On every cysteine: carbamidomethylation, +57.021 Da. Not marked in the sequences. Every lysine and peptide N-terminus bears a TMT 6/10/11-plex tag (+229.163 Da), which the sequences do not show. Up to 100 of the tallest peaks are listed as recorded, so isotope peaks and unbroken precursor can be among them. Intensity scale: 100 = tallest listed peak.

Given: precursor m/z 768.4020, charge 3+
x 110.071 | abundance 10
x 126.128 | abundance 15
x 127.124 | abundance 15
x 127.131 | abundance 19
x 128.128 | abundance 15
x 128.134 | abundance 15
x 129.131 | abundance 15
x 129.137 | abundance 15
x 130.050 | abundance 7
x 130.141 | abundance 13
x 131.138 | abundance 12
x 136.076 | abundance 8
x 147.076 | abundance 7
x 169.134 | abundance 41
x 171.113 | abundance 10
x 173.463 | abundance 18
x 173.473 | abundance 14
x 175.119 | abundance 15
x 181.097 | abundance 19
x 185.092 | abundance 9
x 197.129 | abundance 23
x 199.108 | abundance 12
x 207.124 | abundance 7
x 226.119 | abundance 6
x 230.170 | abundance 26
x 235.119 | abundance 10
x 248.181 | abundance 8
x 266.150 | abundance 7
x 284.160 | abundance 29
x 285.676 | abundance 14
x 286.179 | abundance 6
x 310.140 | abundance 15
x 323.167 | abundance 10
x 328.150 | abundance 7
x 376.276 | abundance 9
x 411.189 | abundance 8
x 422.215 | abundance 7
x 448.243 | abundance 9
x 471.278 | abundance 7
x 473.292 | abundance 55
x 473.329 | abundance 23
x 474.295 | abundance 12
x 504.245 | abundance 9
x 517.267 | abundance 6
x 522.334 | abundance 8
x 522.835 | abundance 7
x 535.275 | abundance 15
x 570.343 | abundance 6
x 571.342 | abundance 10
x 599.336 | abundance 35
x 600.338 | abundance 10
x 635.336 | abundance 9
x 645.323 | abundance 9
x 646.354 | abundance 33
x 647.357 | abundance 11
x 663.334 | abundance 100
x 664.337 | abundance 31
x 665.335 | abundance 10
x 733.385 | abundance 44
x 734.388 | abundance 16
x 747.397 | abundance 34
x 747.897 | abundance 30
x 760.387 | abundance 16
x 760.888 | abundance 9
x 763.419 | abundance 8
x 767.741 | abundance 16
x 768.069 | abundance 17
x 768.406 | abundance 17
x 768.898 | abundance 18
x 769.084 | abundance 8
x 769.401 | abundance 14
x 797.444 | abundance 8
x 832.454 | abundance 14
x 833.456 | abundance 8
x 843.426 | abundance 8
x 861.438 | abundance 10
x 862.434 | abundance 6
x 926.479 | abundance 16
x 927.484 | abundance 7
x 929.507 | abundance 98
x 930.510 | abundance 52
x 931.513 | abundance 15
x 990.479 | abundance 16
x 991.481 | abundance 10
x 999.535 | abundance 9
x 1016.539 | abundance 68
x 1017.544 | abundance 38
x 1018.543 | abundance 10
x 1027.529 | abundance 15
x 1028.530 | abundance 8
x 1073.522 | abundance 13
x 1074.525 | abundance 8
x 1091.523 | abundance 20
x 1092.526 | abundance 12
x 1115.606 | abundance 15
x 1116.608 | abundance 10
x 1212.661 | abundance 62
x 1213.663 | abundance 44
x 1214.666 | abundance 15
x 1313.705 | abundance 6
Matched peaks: 175.12 = y_1 +R; 646.35 = y_6; 733.39 = y_7 +S; 832.45 = y_8 +V; 929.51 = y_9 +P; 1016.54 = y_10 +S; 1115.61 = y_11 +V; 1212.66 = y_12 +P; 1313.71 = y_13 +T; 448.24 = b_2 +M(ox)A; 535.28 = b_3 +S; 663.33 = b_4 +Q; 760.39 = b_5 +P; 861.44 = b_6 +T; 990.48 = b_7 +E; 1091.52 = b_8 +T; 266.15 = y_5-H2O²⁺; 471.28 = b_3-CH4SO; 517.27 = b_3-H2O; 599.34 = b_4-CH4SO; 645.32 = b_4-H2O; 843.43 = b_6-H2O; 926.48 = b_7-CH4SO; 1027.53 = b_8-CH4SO; 1073.52 = b_8-H2O; 635.34 = a_4; 169.13 = PV-CO internal; 171.11 = PT-CO internal; 181.10 = PT-H2O internal; 185.09 = SP internal; 197.13 = PV internal; 199.11 = PT internal; 226.12 = QP internal; 284.16 = PVS internal; 310.14 = PTE-H2O internal; 328.15 = PTE internal; 230.17 = tag ion; 126.13 = tag reporter; 127.12 = tag reporter; 127.13 = tag reporter; 128.13 = tag reporter; 128.13 = tag reporter; 129.13 = tag reporter; 129.14 = tag reporter; 130.14 = tag reporter; 131.14 = tag reporter; 600.34 = b_4-CH4SO M+1; 647.36 = y_6 M+1; 664.34 = b_4 M+1; 665.34 = b_4 M+2; 734.39 = y_7 M+1; 833.46 = y_8 M+1; 862.43 = b_6 M+1; 927.48 = b_7-CH4SO M+1; 930.51 = y_9 M+1; 931.51 = y_9 M+2; 991.48 = b_7 M+1; 1017.54 = y_10 M+1; 1018.54 = y_10 M+2; 1028.53 = b_8-CH4SO M+1; 1074.53 = b_8-H2O M+1; 1092.53 = b_8 M+1; 1116.61 = y_11 M+1; 1213.66 = y_12 M+1; 1214.67 = y_12 M+2
Top hit: M(ox)ASQPTETPVSPVSPTATTR
Match probability: 90%
Also possible: nothing close
Formula: C94[13C]4H164N25[15N]O35S; Monoisotopic mass: 2302.1678 Da; Precursor mass error: +7.1 ppm; Matched intensity: 74%; Measured neutral mass: 2302.184 Da; Stretches of unproven order: M1-A2, P15-T19

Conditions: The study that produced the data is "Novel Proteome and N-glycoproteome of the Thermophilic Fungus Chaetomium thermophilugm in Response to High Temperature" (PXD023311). Sample: Thermochaetoides thermophila. Experimental condition: strain: CGMCC 3.17990; material: mycelium; medium: CCM medium; time: 3 days growth; temperature: 30, 50 and 55 °C mixed in one TMT set; fraction: 4. Enzyme: trypsin. Acquisition: HCD on Q Exactive Plus.